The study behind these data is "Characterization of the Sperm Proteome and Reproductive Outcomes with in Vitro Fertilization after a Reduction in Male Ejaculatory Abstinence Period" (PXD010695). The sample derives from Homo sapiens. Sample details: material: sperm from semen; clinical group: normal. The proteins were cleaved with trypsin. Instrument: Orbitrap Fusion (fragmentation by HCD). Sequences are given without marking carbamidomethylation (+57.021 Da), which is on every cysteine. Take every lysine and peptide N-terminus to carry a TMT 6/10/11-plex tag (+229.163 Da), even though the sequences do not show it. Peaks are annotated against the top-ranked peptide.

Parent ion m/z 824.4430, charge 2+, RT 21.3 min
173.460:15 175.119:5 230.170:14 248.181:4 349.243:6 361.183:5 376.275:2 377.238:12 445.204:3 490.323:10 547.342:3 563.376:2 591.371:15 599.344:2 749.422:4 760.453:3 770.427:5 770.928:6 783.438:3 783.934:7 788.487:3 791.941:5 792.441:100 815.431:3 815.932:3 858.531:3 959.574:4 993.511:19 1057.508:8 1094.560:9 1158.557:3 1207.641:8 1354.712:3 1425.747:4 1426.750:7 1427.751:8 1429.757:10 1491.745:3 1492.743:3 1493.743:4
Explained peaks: 792.441 (precursor-CH4SO++); 993.511 (y9-CH4SO); 591.371 (b3); 230.170 (tag ion); 377.238 (b1); 490.323 (b2); 1094.560 (y10-CH4SO); 1057.508 (y9); 1207.641 (y11-CH4SO); 349.243 (a1); 175.119 (y1); 959.574 (b7); 815.932 (precursor-NH3++); 858.531 (b6); 815.431 (precursor-H2O++); 1158.557 (y10); 599.344 (b9++); 563.376 (a3)
Ranking:
1) FLTPGLTHTM[Oxidation]ER (confidence 0.99)
Formula: C70[13C]4H119N18[15N]O21S
Error: +3.7 ppm
Explained intensity: 68%
Source protein: Sperm microtubule inner protein 6 (SPMIP6, Q8NCR6)
Protein's organism: Homo sapiens
Observed mass: 1646.871 Da